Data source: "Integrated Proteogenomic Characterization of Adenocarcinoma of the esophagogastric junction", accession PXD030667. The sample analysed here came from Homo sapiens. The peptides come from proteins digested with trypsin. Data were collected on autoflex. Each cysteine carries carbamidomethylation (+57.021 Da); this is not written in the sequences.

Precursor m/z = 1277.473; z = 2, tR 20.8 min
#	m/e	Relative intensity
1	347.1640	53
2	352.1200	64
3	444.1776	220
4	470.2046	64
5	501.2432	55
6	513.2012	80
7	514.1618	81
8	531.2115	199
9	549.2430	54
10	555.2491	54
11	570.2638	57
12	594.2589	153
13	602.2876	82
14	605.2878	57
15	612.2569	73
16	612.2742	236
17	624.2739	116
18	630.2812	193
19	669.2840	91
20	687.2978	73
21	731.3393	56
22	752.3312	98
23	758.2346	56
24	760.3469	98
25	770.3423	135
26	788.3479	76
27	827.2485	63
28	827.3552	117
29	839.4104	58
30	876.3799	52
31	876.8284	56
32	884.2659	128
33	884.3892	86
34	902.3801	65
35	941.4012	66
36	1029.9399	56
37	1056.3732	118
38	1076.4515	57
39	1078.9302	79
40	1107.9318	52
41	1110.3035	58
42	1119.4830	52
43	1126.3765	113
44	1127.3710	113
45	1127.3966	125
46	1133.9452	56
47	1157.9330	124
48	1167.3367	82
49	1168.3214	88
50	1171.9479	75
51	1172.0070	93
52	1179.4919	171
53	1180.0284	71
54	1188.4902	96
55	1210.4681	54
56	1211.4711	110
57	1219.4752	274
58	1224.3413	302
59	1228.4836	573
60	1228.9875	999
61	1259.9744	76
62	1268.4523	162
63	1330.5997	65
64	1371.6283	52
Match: GGGAGGSSVGTGGGGTGGVGGGAGS[Phospho]EDS[Phospho]GDR
Confidence: 99%
PTMs: phosphorylation on S25 and phosphorylation on S28; Calculated mass: 2552.9402 Da; Explained intensity: 62%; Bond coverage: 12 of 30; Protein: E3 ubiquitin-protein ligase RING1 (RING1, Q06587); Location: 205-235; Order not fixed by the main ion series: G1-S7, G14-V19, G22-S25, E26-D27, G29-R31
Peak labels: 347.16 y3; 444.18 b7; 513.20 b8-H2O; 514.16 y4; 531.21 b8; 602.29 a9; 612.27 b9-H2O; 630.28 b9; 669.28 b10-H2O; 687.30 b10; 758.23 y6; 760.35 a11; 770.34 b11-H2O; 788.35 b11; 827.25 y7-H3PO4; 827.36 b12-H2O; 884.27 y8-H3PO4; 884.39 b13-H2O; 902.38 b13; 941.40 b14-H2O; 1078.93 y26-H3PO4++; 1110.30 y10; 1126.38 y12-H3PO4; 1127.37 y12-H3PO4 M+1; 1167.34 y11; 1224.34 y12; 1228.48 parent-H3PO4++; 1228.99 parent-H3PO4++ M+1; 1268.45 parent-H2O++; 1330.60 b19